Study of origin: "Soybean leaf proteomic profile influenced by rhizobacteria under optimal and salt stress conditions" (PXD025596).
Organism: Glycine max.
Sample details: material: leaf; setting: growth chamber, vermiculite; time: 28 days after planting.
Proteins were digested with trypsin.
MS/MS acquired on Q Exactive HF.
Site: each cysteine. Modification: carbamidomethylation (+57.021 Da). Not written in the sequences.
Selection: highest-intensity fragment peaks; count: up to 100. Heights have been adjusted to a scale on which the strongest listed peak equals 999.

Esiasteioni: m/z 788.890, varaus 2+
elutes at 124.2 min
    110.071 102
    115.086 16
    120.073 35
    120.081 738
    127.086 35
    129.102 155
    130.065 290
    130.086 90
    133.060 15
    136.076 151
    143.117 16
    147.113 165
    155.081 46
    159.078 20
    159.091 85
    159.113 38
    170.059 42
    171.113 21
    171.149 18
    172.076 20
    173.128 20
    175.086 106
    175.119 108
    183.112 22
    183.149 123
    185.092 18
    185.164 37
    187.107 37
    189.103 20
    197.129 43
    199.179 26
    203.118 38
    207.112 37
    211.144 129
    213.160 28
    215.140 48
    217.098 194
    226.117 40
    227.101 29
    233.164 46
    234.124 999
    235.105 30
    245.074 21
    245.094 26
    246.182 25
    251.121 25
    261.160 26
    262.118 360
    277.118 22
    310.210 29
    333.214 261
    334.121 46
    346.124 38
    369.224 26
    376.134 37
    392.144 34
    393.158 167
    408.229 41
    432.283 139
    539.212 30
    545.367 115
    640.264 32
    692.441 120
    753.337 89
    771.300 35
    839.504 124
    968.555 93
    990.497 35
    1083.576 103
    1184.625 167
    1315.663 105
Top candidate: NFMTDEFFLVSVK (confidence 99%)
Elemental formula: C74H109N15O21S
Bonds covered: 11 of 12
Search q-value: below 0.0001
Precursor neutral mass: 1575.765 Da
What each peak is: 147.113 = y1, 246.182 = y2, 333.214 = y3, 432.283 = y4, 545.367 = y5, 692.441 = y6, 839.504 = y7, 968.555 = y8, 1083.576 = y9, 1184.625 = y10, 1315.663 = y11, 262.118 = b2, 393.158 = b3, 129.102 = y1-18, 130.086 = y1-17, 245.094 = b2-17, 376.134 = b3-17, 234.124 = a2, 159.113 = internal-VS-28, 185.164 = internal-LV-28, 187.107 = internal-VS, 213.160 = internal-LV, 233.164 = internal-FL-28, 261.160 = internal-FL, 277.118 = internal-EF, 346.124 = internal-TDE, 392.144 = internal-DEF, 408.229 = internal-FFL, 539.212 = internal-DEFF, 120.081 = immonium F